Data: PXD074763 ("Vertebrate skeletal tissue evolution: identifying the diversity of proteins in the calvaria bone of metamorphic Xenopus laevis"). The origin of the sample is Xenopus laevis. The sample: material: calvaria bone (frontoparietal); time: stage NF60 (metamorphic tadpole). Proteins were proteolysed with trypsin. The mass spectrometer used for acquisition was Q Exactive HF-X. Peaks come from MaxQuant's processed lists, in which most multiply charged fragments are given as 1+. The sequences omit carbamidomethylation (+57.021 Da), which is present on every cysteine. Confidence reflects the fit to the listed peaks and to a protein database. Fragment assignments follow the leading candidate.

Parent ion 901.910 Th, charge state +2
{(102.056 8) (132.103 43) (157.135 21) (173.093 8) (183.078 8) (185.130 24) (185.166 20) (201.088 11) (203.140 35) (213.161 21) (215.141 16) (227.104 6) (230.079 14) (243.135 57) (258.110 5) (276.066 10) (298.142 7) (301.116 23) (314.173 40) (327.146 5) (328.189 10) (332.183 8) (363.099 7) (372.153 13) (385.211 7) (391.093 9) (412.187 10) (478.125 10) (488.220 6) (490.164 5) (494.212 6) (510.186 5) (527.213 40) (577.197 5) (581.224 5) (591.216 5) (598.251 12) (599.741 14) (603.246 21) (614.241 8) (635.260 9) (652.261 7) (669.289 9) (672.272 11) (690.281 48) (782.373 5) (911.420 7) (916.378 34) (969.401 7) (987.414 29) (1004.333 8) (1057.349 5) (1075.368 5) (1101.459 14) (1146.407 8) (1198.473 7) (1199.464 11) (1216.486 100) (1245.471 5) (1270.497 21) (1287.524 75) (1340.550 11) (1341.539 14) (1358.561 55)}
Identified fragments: 132.10 (y1), 203.14 (y2), 332.18 (y3), 213.16 (b2), 328.19 (b3), 488.22 (b4), 603.25 (b5), 690.28 (b6), 916.38 (b8), 987.41 (b9), 1101.46 (b10), 1216.49 (b11), 1287.52 (b12), 1358.56 (b13), 185.13 (y2-H2O), 314.17 (y3-H2O), 672.27 (b6-H2O), 969.40 (b9-H2O), 1198.47 (b11-H2O), 1199.46 (b11-NH3), 1270.50 (b12-NH3), 1340.55 (b13-H2O), 1341.54 (b13-NH3), 185.17 (a2), 173.09 (int EA-CO), 183.08 (int EA-H2O), 201.09 (int EA), 215.14 (int LE-CO), 227.10 (int PE), 230.08 (int ND), 243.14 (int LE), 258.11 (int DAA), 276.07 (int DC), 298.14 (int PEA), 301.12 (int AND), 363.10 (int CDS), 372.15 (int ANDA), 385.21 (int AALE), 391.09 (int DCD), 412.19 (int PEAN), 478.13 (int DCDS), 490.16 (int VDCD), 527.21 (int PEAND), 598.25 (int PEANDA), 102.06 (immonium E)
Call: IVDCDSPEANDAALEAL
Probability: 99%
Other possibilities: n/a
Mods: only the fixed ones
Calculated mass: 1801.8040 Da
Bond coverage: 14 of 16
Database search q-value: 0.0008
Order not shown by the fragments: I1-V2, P7-E8